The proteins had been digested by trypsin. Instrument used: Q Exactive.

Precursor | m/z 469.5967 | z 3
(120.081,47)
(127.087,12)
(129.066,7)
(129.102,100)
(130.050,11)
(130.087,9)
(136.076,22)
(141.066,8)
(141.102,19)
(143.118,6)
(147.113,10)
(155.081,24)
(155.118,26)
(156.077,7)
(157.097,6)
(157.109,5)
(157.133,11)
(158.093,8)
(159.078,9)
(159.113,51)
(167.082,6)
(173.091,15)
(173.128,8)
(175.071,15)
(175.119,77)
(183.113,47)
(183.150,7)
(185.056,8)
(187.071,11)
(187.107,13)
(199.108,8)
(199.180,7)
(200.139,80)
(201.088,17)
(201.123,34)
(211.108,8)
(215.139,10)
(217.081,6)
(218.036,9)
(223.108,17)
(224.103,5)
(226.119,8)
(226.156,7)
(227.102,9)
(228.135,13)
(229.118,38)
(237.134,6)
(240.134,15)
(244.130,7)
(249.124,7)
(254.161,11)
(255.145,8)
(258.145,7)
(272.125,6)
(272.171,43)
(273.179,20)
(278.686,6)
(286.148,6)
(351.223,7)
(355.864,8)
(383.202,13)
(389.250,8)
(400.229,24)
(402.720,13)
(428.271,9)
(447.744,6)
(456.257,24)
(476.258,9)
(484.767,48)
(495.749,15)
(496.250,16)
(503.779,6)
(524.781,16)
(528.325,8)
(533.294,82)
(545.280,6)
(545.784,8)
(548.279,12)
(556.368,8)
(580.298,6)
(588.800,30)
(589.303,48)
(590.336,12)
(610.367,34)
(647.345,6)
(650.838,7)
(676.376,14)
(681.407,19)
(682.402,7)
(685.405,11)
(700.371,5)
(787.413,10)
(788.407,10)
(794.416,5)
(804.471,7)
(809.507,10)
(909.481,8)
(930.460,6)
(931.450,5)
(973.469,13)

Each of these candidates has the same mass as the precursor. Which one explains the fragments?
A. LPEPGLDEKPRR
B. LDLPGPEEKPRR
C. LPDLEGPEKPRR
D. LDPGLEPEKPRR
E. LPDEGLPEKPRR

B, sequence LDLPGPEEKPRR. Matching the b and y ions to the spectrum gives 6 for A, 10 for B, 7 for C, 8 for D and 6 for E.

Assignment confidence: 0.99
Fragment annotation: y1 +R at 175.119 | y3 +PR at 428.271 | y4 +K at 556.368 | y4 2+ at 278.686 | y5 +E at 685.405 | y7 2+ +PE at 456.257 | y8 2+ +G at 484.767 | y9 2+ +P at 533.294 | y9 3+ at 355.864 | y11 2+ +DL at 647.345 | b2 +LD at 229.118 | y1-H2O at 157.109 | y1-NH3 at 158.093 | y7-NH3 2+ at 447.744 | y8-NH3 2+ at 476.258 | y9-NH3 2+ at 524.781 | b2-H2O at 211.108 | a2 at 201.123